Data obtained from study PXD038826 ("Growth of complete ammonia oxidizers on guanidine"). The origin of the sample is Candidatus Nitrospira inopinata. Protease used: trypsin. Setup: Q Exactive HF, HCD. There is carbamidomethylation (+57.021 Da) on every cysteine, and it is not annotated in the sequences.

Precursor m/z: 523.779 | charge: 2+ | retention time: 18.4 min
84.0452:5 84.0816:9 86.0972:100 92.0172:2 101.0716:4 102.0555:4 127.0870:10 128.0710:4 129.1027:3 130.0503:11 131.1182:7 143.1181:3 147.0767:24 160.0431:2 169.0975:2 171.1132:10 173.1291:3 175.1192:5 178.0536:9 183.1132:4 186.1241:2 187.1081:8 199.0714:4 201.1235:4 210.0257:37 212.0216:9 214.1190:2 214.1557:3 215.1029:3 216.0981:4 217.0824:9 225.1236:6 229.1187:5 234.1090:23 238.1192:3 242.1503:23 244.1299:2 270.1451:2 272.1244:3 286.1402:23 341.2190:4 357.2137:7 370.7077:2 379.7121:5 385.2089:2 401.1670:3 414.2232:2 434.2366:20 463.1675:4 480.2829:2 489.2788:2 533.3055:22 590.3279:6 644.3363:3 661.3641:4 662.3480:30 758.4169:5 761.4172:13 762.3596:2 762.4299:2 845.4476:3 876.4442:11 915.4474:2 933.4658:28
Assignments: 84.0452 (immonium E-H2O); 86.0972 (immonium L/I); 102.0555 (immonium E); 143.1181 (a(2)); 171.1132 (b(2)); 175.1192 (y(1)); 187.1081 (internal DV-CO); 201.1235 (internal VE-CO); 215.1029 (internal DV); 229.1187 (internal VE); 272.1244 (internal GDV); 286.1402 (b(3)); 357.2137 (a(4)); 385.2089 (b(4)); 401.1670 (internal GDVE); 434.2366 (y(4)); 533.3055 (y(5)); 644.3363 (y(6)-H2O); 662.3480 (y(6)); 761.4172 (y(7)); 876.4442 (y(8)); 915.4474 (y(9)-H2O); 933.4658 (y(9))
Best candidate: IGDVEVGTTR (secure)
Theoretical neutral mass: 1045.5404 Da
Explained intensity: 54%
Bond coverage: 7 of 9
Source protein: Putative Type IV pili biogenesis protein PilQ (NITINOP_1772, A0A0S4KWF1)
Residues: 245-254